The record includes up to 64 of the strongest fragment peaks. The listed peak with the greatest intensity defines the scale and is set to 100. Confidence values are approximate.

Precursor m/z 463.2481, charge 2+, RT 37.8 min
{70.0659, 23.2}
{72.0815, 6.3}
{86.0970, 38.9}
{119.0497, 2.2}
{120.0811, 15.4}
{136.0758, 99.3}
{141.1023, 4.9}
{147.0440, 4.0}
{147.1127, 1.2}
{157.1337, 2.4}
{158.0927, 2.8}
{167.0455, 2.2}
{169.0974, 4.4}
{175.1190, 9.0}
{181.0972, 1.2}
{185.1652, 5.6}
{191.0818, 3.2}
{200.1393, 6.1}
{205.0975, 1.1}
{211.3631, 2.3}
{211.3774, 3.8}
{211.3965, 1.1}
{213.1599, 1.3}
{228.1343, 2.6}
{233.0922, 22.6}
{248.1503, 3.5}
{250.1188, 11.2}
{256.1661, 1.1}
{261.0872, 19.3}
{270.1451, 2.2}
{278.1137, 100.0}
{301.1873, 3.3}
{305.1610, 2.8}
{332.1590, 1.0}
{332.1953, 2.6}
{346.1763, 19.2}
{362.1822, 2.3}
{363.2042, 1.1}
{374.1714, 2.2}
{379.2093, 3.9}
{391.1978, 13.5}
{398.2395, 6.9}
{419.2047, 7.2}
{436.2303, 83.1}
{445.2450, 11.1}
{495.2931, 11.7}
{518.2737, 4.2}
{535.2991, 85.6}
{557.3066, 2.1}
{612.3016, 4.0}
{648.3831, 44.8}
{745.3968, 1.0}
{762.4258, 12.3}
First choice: YNIVGGFR (confident)
Molecular formula: C43H64N12O11
Theoretical neutral mass: 924.4818 Da
Backbone bonds with an ion: 6 of 7
Source protein: ATP-dependent DNA helicase (uvrD, P73465)
Location: 434-441
Neutral mass: 924.482 Da
Stretches of unproven order: G6-F7
Fragment matches:
{70.0659, 23.2} unknown
{72.0815, 6.3} imm V
{86.0970, 38.9} imm L/I
{119.0497, 2.2} unknown
{120.0811, 15.4} imm F
{136.0758, 99.3} imm Y
{141.1023, 4.9} unknown
{147.0440, 4.0} unknown
{147.1127, 1.2} unknown
{157.1337, 2.4} unknown
{158.0927, 2.8} y1-NH3
{167.0455, 2.2} unknown
{169.0974, 4.4} unknown
{175.1190, 9.0} y1
{181.0972, 1.2} unknown
{185.1652, 5.6} int IV-CO
{191.0818, 3.2} unknown
{200.1393, 6.1} int NI-CO
{205.0975, 1.1} int GF
{211.3631, 2.3} unknown
{211.3774, 3.8} unknown
{211.3965, 1.1} unknown
{213.1599, 1.3} int IV
{228.1343, 2.6} int NI
{233.0922, 22.6} unknown
{248.1503, 3.5} unknown
{250.1188, 11.2} a2
{256.1661, 1.1} unknown
{261.0872, 19.3} b2-NH3
{270.1451, 2.2} unknown
{278.1137, 100.0} b2
{301.1873, 3.3} unknown
{305.1610, 2.8} y2-NH3
{332.1590, 1.0} unknown
{332.1953, 2.6} unknown
{346.1763, 19.2} unknown
{362.1822, 2.3} y3-NH3
{363.2042, 1.1} a3
{374.1714, 2.2} b3-NH3
{379.2093, 3.9} y3
{391.1978, 13.5} b3
{398.2395, 6.9} unknown
{419.2047, 7.2} y4-NH3
{436.2303, 83.1} y4
{445.2450, 11.1} unknown
{495.2931, 11.7} unknown
{518.2737, 4.2} y5-NH3
{535.2991, 85.6} y5
{557.3066, 2.1} unknown
{612.3016, 4.0} unknown
{648.3831, 44.8} y6
{745.3968, 1.0} y7-NH3
{762.4258, 12.3} y7

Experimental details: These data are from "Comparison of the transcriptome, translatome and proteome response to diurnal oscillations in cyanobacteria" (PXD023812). The specimen is from Synechocystis sp. PCC 6803 substr. GT-I. The study asks why oscillating transcription under day-night cycles does not translate into oscillating protein levels in cyanobacteria. Synechocystis sp. PCC 6803 was grown in a turbidostat photobioreactor under an artificial sinusoidal day-night light regime and sampled at five diurnal time points in duplicate. The runs are the shotgun proteomics layer of a transcriptome, translatome and proteome comparison. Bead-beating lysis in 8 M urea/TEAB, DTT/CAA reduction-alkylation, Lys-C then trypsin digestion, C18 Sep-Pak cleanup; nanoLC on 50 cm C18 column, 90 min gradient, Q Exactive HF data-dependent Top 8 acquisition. Experimental condition: strain: PCC 6803 substrain GT-I; material: cells; medium: BG-11; setting: turbidostat photobioreactor, artificial day-night light regime, 7% CO2. Digestion protease: trypsin. Mass spectrometer Q Exactive HF, fragmentation HCD.